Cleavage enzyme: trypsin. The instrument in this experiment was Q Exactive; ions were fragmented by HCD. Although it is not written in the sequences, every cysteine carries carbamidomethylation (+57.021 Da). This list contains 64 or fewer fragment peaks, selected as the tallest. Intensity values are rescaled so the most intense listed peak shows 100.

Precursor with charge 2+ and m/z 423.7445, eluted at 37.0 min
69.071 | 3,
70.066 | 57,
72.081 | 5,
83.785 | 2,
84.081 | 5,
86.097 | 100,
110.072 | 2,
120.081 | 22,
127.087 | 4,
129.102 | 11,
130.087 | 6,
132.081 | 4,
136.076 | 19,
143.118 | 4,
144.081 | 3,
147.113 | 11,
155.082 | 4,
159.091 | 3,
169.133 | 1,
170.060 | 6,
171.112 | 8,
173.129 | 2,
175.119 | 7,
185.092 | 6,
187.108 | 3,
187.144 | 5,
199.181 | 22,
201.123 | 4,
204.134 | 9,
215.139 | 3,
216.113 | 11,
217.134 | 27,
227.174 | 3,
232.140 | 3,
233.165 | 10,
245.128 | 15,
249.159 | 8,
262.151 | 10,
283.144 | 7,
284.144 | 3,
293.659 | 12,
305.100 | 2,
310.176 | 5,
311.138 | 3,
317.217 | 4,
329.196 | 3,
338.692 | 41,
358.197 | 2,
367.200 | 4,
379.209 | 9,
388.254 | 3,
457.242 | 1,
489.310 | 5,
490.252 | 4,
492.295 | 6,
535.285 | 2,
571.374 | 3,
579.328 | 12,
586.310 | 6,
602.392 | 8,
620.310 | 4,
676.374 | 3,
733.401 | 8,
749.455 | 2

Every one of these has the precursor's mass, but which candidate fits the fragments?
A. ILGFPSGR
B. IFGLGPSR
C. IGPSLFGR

C

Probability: 99%
Ion assignments: Imm-P (70.07), Imm-L/I (86.10), Imm-F (120.08), internal GP-CO (127.09), a2 (143.12), internal GP (155.08), b2 (171.11), internal SL-CO (173.13), y1 (175.12), internal PS (185.09), internal SL (201.12), y2 (232.14), y6 2+ (338.69), y7-H2O 2+ (358.20), y7 2+ (367.20), y3 (379.21), y4 (492.30), y5 (579.33), y6 (676.37), y7 (733.40)